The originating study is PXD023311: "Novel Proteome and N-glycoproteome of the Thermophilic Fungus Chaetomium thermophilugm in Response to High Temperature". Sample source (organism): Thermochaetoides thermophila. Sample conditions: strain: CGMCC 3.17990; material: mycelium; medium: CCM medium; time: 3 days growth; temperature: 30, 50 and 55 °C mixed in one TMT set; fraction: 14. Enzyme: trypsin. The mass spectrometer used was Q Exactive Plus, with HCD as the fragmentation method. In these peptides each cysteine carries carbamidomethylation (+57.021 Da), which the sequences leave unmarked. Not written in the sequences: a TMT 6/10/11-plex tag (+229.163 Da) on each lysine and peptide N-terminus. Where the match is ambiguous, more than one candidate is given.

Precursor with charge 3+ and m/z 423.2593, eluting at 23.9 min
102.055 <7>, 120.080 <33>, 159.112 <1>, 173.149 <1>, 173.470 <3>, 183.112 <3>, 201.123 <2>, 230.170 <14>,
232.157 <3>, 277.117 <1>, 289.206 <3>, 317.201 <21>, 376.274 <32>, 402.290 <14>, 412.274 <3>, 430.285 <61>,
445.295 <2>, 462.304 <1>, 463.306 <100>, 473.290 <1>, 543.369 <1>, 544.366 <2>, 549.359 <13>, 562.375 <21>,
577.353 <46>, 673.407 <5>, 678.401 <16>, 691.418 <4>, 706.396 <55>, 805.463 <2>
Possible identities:
1. SLFEVSK, 0.99
Mods: only the fixed ones
Elemental formula: C53[13C]8H100N10[15N]2O16
Monoisotopic mass: 1266.7589 Da
Explained intensity: 97%
Cleavages seen: 6 of 6
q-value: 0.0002
Organism: Chaetomium thermophilum
Fragment matches:
376.274: y1
463.306: y2
232.157: y2++
562.375: y3
691.418: y4
317.201: b1
430.285: b2
577.353: b3
706.396: b4
805.463: b5
445.295: y2-H2O
544.366: y3-H2O
673.407: y4-H2O
412.274: b2-H2O
289.206: a1
402.290: a2
549.359: a3
678.401: a4
277.117: int FE
102.055: imm(E)
120.080: imm(F)
230.170: whole tag